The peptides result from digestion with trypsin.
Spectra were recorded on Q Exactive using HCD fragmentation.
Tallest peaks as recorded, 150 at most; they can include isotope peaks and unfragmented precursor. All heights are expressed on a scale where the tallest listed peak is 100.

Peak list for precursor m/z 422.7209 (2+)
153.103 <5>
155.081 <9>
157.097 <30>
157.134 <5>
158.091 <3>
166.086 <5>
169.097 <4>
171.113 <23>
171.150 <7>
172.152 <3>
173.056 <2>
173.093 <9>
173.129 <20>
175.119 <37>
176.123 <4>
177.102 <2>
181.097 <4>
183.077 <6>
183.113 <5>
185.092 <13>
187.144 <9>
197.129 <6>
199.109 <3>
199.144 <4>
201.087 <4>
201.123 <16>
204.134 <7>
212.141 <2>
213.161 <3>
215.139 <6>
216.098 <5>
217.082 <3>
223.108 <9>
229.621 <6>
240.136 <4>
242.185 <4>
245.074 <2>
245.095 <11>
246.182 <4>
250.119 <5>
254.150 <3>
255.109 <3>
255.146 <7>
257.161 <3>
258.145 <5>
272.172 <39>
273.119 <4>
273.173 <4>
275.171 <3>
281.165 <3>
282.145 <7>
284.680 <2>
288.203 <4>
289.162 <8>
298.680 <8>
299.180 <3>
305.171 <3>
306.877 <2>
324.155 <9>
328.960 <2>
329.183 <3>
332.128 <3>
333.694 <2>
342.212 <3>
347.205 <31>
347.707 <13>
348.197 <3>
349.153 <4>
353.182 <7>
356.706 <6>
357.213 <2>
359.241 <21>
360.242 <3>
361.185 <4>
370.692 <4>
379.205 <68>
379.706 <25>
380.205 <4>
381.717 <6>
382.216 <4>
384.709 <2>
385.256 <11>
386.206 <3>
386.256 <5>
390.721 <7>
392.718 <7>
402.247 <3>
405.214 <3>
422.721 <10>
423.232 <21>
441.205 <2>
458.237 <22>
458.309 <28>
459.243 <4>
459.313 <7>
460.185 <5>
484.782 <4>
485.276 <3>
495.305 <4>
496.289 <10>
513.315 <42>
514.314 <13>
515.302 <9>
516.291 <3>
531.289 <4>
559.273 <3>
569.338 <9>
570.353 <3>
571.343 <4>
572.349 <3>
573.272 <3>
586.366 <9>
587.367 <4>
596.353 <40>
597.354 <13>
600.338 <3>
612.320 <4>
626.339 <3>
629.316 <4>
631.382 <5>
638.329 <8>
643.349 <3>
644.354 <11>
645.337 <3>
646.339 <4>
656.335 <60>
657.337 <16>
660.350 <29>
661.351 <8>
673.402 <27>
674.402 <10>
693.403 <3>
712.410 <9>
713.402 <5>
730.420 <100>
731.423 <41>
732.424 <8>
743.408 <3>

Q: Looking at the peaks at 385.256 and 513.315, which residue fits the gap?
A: For a gap of 128.059, the match is glutamine (Q), with residue mass 128.059.

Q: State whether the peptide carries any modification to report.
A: Yes: oxidation on M3.

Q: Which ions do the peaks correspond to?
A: a2 (157.10); y1-NH3 (158.09); y1 (175.12); y1 13C (176.12); b2 (185.09); y2-NH3 (255.15); y4++ (257.16); y2 (272.17); y2 13C (273.17); b3 (332.13); y6-CH4SO++ (347.21); y6-CH4SO++ 13C (347.71); y6-NH3++ (370.69); y6++ (379.21); y6++ 13C (379.71); y6++ 13C2 (380.21); y3 (385.26); y3 13C (386.26); precursor-CH4SO++ (390.72); precursor++ (422.72); b4 (460.19); y4-H2O (495.31); y4-NH3 (496.29); y4 (513.32); y4 13C (514.31); b5 (573.27); y5-CH4SO (596.35); y5-CH4SO 13C (597.35); y5 (660.35); y5 13C (661.35); y6-CH4SO (693.40)

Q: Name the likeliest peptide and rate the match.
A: SPM[+15.9949]QIPR (high, 99%)

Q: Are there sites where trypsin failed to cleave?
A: Zero.

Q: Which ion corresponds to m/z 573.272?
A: Peak at m/z 573.272, assigned b5: the first 5 residues (SPMQI), charge 1+.